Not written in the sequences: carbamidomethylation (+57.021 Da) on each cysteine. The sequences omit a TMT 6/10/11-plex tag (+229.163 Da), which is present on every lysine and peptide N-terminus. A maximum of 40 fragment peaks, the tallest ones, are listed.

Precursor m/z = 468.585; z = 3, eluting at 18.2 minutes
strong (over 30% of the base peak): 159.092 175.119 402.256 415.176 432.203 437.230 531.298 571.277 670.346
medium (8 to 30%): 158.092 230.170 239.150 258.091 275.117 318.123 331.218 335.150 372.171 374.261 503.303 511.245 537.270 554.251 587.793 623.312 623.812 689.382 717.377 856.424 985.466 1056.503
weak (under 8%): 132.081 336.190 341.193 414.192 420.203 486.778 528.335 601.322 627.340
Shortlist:
1. TAEWVRPCR - 99%
PTMs: only the fixed ones; Elemental formula: C58[13C]4H99N18[15N]O16S; Theoretical neutral mass: 1402.7342 Da; Matched intensity: 83%; Bond coverage: 7 of 8; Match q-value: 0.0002; From protein: E3 ubiquitin-protein ligase MARCHF5 (Marchf5, B0BNF6); Position in protein: 26-34; Precursor neutral mass: 1402.733 Da; Stretches of unproven order: V5-R6
Peaks accounted for:
* 158.092 = y(1)-NH3
* 159.092 = W immonium
* 175.119 = y(1)
* 230.170 = intact tag
* 258.091 = int. PC
* 318.123 = y(2)-NH3
* 331.218 = b(1)
* 335.150 = y(2)
* 374.261 = a(2)
* 402.256 = b(2)
* 414.192 = y(3)-H2O
* 415.176 = y(3)-NH3
* 432.203 = y(3)
* 437.230 = y(6) 2+
* 486.778 = b(6) 2+
* 503.303 = a(3)
* 531.298 = b(3)
* 537.270 = y(8) 2+
* 571.277 = y(4)-NH3
* 670.346 = y(5)-NH3
* 689.382 = a(4)
* 717.377 = b(4)
* 856.424 = y(6)-NH3
* 985.466 = y(7)-NH3
* 1056.503 = y(8)-NH3

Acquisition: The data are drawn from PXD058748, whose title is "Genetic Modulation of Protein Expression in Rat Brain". The specimen is from Rattus norvegicus. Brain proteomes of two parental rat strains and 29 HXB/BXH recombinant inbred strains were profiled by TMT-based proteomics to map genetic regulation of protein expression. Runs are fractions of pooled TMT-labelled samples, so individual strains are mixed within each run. The sample: material: whole brain. The protease here was trypsin. MS2 spectra: HCD, acquired on Orbitrap Fusion.